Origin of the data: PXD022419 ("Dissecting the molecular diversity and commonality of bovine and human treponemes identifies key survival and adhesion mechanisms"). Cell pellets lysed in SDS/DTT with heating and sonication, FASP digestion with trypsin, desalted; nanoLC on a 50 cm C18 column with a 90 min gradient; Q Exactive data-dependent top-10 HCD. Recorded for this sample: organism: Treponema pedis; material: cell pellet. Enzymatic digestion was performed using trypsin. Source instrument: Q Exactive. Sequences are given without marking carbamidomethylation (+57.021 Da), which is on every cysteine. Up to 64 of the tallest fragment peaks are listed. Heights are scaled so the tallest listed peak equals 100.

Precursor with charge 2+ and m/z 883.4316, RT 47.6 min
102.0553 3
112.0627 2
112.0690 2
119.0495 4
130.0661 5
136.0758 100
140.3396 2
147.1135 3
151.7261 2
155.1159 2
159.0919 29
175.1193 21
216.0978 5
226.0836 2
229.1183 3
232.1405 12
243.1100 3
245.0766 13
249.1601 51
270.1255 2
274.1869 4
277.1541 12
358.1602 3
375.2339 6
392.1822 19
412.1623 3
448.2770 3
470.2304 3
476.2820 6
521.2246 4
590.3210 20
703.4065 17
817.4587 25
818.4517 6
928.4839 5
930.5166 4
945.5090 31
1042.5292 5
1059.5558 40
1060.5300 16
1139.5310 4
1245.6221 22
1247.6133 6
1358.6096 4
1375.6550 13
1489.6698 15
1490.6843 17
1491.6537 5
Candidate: YLDEWNQNLNTTVR (firm)
Chemical formula: C77H116N22O26; Theoretical neutral mass: 1764.8431 Da; Intensity explained: 76%; Protein: Uncharacterized protein (TPE_0893, S6A885); Precursor neutral mass: 1764.849 Da; Residues whose order the peaks leave open: Y1-L2
Peak identities:
immonium E: 102.0553
immonium Y: 136.0758
immonium W: 159.0919
y1: 175.1193
internal-NT: 216.0978
internal-LD: 229.1183
internal-NQ: 243.1100
internal-DE: 245.0766
a2: 249.1601
y2: 274.1869
b2: 277.1541
internal-LDE: 358.1602
y3: 375.2339
b3: 392.1822
y4: 476.2820
b4: 521.2246
y5: 590.3210
y6: 703.4065
y7: 817.4587
y8-NH3: 928.4839
y8: 945.5090
y9-NH3: 1042.5292
y9: 1059.5558
y10: 1245.6221